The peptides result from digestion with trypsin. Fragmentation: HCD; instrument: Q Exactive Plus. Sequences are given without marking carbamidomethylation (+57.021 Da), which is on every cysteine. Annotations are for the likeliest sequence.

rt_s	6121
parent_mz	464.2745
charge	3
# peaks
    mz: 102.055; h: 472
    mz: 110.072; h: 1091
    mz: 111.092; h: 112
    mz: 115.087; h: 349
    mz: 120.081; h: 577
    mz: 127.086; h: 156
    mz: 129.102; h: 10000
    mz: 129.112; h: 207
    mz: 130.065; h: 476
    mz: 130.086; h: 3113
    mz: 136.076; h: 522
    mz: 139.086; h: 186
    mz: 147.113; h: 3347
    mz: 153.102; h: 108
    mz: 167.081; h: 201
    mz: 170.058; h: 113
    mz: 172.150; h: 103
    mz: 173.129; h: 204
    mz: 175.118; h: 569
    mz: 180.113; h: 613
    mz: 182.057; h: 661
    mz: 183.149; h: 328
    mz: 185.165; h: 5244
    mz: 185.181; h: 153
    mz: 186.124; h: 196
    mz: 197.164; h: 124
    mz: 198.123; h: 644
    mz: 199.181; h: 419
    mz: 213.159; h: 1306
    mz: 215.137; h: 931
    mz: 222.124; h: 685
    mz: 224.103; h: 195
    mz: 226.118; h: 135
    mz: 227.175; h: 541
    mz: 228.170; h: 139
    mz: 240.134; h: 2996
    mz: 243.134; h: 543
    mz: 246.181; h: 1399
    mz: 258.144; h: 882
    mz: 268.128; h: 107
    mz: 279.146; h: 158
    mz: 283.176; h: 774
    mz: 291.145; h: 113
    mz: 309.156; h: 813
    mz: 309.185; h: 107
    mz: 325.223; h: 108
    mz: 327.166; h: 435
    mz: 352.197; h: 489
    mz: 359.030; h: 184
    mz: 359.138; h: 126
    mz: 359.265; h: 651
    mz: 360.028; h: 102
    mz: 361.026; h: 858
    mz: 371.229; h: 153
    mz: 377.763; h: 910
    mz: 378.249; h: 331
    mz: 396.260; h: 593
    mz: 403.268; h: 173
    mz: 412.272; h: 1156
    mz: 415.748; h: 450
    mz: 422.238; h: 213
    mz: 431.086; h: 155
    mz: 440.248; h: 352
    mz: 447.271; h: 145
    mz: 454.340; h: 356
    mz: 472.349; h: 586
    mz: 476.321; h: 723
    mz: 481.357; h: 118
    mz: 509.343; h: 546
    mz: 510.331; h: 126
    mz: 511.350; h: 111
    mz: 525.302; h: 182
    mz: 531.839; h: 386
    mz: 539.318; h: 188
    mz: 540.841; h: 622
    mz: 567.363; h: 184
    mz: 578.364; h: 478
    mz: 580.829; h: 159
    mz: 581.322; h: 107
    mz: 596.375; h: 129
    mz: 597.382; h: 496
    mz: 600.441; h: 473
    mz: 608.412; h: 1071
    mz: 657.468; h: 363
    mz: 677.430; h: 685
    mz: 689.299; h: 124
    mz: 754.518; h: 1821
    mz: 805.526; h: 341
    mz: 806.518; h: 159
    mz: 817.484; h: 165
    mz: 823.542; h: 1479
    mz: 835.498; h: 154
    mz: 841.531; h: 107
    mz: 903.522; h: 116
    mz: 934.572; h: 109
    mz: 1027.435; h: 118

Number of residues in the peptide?
12 residues long.

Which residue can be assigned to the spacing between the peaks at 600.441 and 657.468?
The separation is 57.027, consistent with glycine (G) at residue mass 57.021.

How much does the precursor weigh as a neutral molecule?
Applying (m/z − 1.00728) × 3 yields 1389.802 Da.

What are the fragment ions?
  147.11 y1 +K
  246.18 y2 +V
  359.27 y3 +L
  472.35 y4 +L
  600.44 y5 +K
  657.47 y6 +G
  754.52 y7 +P
  377.76 y7^2
  213.16 b2 +VL
  129.10 y1-H2O
  130.09 y1-NH3
  228.17 y2-H2O
  454.34 y4-H2O
  823.54 y8-H3PO4
  412.27 y8-H3PO4^2
  476.32 y9-H3PO4^2
  540.84 y10-H3PO4^2
  580.83 y10-H2O^2
  581.32 y10-NH3^2
  597.38 y11-H3PO4^2
  539.32 b5-H3PO4
  934.57 b9-H3PO4
  185.17 a2
  283.18 int. PGK
  371.23 int. LEK
  396.26 int. PGKL
  509.34 int. PGKLL
  608.41 int. PGKLLV
  102.06 imm(E)

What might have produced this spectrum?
{"VLEKS[Phospho]PGKLLVK": "99%"}

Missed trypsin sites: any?
Count: 2. Location: after K4 and K8.

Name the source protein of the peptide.
Methyl-CpG-binding protein 2 (MECP2, P51608), residues 212 to 223.

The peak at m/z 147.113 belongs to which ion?
The peak at m/z 147.113 is assigned to y1, which represents the last residue (K), charge 1+.